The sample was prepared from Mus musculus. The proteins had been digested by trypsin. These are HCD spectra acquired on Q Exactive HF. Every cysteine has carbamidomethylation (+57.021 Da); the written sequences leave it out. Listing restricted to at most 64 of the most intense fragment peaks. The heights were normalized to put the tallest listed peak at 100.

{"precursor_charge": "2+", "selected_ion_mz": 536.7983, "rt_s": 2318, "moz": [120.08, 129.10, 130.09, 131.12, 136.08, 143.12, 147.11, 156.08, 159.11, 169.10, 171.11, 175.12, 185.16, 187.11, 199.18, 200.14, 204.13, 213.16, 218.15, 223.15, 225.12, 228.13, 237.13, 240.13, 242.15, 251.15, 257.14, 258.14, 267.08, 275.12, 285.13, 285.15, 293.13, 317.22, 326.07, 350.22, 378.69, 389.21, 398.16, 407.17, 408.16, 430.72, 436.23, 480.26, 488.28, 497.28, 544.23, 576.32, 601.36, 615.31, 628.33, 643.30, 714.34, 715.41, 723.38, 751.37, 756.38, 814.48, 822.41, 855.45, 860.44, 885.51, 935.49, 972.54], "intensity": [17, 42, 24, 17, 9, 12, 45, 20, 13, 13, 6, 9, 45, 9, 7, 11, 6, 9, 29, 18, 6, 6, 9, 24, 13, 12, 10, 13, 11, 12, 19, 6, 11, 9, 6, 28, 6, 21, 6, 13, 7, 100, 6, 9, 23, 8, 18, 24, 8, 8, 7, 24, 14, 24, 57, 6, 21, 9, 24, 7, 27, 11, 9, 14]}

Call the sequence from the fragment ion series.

The uncharged mass of the precursor at m/z 536.7983 (2+) is 1071.582 Da.

y series, C-terminal end first, starting from the mass of water plus a proton (19.018):
y1 147.11: +128.09 = K
y2 218.15: +71.04 = A
y3 317.22: +99.07 = V
y5 576.32: +259.10 = tentatively C(+57.02) + V, or M + Q, order unknown
y6 723.38: +147.06 = F
y7 860.44: +137.06 = H
End of the y ladder to MH+: 212.15 = tentatively L/I + V, order unknown

We read the b series from the N-terminus, starting from a proton (1.007):
b2 213.16: +212.15 = tentatively L/I + V, order unknown
b3 350.22: +137.06 = H
b4 497.28: +147.06 = F
b5 628.33: +131.05 = M
b6 756.38: +128.05 = Q
b7 855.45: +99.07 = V
Subtracting water and the last b ion from MH+: 199.13 = tentatively A + K, order unknown

Partial sequence: [212.15]HFMQVAK.

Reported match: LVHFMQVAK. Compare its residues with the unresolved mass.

212.15 Da is LV, whose residues add up to 212.152.
Whole peptide: calculated 1071.590 Da, measured 1071.582.

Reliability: firm, 99%
Ion assignments:
- y7++, 430.72
- y6, 723.38
- a2, 185.16
- y1, 147.11
- y1-H2O, 129.10
- y2, 218.15
- b3, 350.22
- y7, 860.44
- y1-NH3, 130.09
- y5, 576.32
- b6, 756.38
- int HF, 285.13
- int HFMQ, 544.23
- F immonium, 120.08
- int FMQ, 407.17
- int VA-CO, 143.12
- y2-H2O, 200.14
- int HF-CO, 257.14
- y3, 317.22
- int VH, 237.13
- b2, 213.16
- y8++, 480.26
- b4, 497.28
- b5, 628.33
- b7, 855.45
- int QV, 228.13
- int VA, 171.11
- b6++, 378.69